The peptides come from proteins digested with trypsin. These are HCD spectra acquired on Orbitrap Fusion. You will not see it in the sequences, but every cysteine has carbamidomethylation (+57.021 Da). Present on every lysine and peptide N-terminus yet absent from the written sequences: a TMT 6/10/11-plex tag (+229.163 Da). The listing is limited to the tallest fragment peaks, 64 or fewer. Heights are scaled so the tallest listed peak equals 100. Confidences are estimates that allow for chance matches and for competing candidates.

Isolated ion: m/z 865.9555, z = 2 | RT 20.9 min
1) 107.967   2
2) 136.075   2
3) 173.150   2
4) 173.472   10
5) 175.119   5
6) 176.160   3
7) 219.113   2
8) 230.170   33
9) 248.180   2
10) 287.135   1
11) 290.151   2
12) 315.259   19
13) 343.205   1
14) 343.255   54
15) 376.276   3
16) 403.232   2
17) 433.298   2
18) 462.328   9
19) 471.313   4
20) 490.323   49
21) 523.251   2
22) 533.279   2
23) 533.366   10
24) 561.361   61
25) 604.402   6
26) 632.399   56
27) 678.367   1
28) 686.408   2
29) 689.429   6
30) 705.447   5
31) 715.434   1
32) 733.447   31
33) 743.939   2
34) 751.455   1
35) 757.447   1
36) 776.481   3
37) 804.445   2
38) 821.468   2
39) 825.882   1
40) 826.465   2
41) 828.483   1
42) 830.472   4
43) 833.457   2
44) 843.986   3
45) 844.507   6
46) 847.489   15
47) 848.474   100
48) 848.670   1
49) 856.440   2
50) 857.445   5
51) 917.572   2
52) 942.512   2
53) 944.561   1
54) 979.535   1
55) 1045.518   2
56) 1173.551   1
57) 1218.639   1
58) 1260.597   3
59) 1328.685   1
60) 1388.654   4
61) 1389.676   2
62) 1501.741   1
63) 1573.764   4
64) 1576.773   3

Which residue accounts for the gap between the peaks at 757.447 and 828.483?
The residue mass of alanine (A) is 71.037, which matches the gap of 71.036.

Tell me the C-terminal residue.
Arginine [R].

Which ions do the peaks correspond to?
ion	m/z
y1 +R	175.12
y3 +VE	403.23
y9	1045.52
y9++	523.25
y10 +Q	1173.55
y11 +S	1260.60
y12 +Q	1388.65
b1 +L	343.26
b2 +Q	471.31
b4 +SQ	686.41
b5 +A	757.45
b6 +A	828.48
b7 +N	942.51
b10 +WAE	1328.69
y2-NH3	287.14
a1	315.26
parent-NH3++	857.45
whole tag	230.17

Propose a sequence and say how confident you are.
LQSQAANWAEVER
Probability: 99%

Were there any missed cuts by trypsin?
None were missed.

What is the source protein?
Uncharacterized protein (CHLRE_11g474950v5, A0A2K3D896), residues 213 to 225.